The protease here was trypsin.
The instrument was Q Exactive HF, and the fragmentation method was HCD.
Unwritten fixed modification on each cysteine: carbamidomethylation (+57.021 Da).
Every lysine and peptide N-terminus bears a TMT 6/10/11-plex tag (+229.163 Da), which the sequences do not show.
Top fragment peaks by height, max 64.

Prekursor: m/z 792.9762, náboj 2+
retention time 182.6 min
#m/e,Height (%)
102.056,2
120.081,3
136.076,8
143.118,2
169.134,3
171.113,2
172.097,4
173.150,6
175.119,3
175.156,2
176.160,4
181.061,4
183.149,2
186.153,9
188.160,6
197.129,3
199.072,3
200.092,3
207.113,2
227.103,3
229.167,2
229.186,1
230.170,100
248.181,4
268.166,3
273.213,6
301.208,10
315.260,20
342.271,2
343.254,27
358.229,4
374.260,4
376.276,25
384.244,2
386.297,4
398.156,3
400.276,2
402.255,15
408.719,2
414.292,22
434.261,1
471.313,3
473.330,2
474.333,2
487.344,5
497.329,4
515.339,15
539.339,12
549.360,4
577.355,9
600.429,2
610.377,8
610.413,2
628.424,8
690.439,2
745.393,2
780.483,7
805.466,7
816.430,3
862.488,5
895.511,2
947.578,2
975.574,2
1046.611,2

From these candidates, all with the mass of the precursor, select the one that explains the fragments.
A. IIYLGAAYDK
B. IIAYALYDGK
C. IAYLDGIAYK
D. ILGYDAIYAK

Chosen: C (IAYLDGIAYK). Counting the matched b and y ions gives 2 for A, 4 for B, 13 for C and 5 for D.

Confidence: confident
Fragment assignments: y1 +K = 376.276, y2 +Y = 539.339, y3 +A = 610.377, y5 +GI = 780.483, y6 +D = 895.511, b1 +I = 343.254, b2 +A = 414.292, b3 +Y = 577.355, b4 +L = 690.439, b5 +D = 805.466, b6 +G = 862.488, b7 +I = 975.574, b8 +A = 1046.611, a1 = 315.260, a2 = 386.297, a3 = 549.360, a7 = 947.578, imm. Y = 136.076, cleaved tag = 230.170